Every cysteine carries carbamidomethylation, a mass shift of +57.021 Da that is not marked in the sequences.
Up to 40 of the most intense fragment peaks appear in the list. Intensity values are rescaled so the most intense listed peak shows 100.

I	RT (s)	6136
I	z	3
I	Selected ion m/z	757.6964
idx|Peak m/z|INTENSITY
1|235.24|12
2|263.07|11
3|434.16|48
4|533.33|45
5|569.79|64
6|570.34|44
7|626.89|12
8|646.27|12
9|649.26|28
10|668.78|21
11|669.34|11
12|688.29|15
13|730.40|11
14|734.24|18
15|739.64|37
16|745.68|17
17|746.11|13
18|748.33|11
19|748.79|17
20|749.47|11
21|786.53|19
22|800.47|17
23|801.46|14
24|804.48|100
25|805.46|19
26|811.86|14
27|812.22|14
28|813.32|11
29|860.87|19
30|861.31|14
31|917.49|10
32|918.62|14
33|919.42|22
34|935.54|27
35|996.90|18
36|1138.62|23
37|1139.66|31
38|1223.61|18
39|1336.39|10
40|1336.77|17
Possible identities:
* FLTTGEPM[+15.9949]SEGGLMGTLVDTAK (0.90)
Modifications: oxidation on M8; Molecular formula: C97H159N23O35S2; Error: -6.0 ppm; Backbone bonds with an ion: 6 of 21; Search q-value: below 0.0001; Organism: Prymnesium parvum; Observed mass: 2270.067 Da; Stretches of unproven order: F1-E6, P7-G12, G15-L17, D19-K22
Matched peaks: y8 (804.48), y4 (434.16), y5 (533.33), b6 (649.26), y9 (935.54), b18 2+ (919.42), b13 2+ (668.78), y8-H2O (786.53), y8 iso1 (805.46), b17-H2O 2+ (860.87), b12 (1223.61), b14 2+ (734.24), b13 (1336.77), y16 2+ (812.22), y13 2+ or y6 (646.27), y7-NH3 (730.40), y9-H2O (917.49)

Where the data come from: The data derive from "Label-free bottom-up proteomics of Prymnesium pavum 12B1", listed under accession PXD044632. The sample was obtained from Prymnesium parvum. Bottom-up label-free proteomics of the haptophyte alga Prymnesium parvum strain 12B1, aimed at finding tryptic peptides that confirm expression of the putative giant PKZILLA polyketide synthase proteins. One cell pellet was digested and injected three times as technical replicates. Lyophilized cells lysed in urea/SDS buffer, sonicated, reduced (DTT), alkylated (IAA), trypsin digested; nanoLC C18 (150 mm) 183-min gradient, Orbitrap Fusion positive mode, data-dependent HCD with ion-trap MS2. The proteins had been digested by trypsin. The instrument was Orbitrap Fusion, and the fragmentation method was CID. Fragment m/z values are accurate only to about 0.5.